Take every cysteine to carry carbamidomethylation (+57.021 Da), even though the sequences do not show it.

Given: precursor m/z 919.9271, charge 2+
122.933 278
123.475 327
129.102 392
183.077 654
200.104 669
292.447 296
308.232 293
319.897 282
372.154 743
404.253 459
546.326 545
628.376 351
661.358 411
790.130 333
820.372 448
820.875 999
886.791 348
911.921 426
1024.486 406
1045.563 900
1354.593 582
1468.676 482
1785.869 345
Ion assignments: 404.253 (y3+ +KEK), 546.326 (y5+ +AA), 661.358 (y6+ +D), 1024.486 (y9+ +AEY), 1354.593 (y12+ +SEN), 820.372 (y15++ +GDL), 200.104 (b2+ +AQ), 372.154 (b4+ +GD), 129.102 (y1-H2O+), 183.077 (b2-NH3+)
Possible identities:
#1 AQGDLSENAEYDAAKEK (strong, 90%)
Mods: none | Calculated mass: 1837.8330 Da | Intensity explained: 48% | Backbone bonds with an ion: 7 of 16 | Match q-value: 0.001 | Source protein: Transcription elongation factor GreA (greA, A0AAW9D4C5) | Location: 38-54 | Organism: Burkholderia thailandensis | Measured neutral mass: 1837.840 Da | Residues the ladder does not order: A1-Q2, G3-D4, S6-N8, A9-Y11, K15-K17

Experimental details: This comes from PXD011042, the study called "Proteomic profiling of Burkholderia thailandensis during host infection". The study covers Homo sapiens and Burkholderia thailandensis. The enzyme used for digestion was trypsin. Acquisition was done on Q Exactive.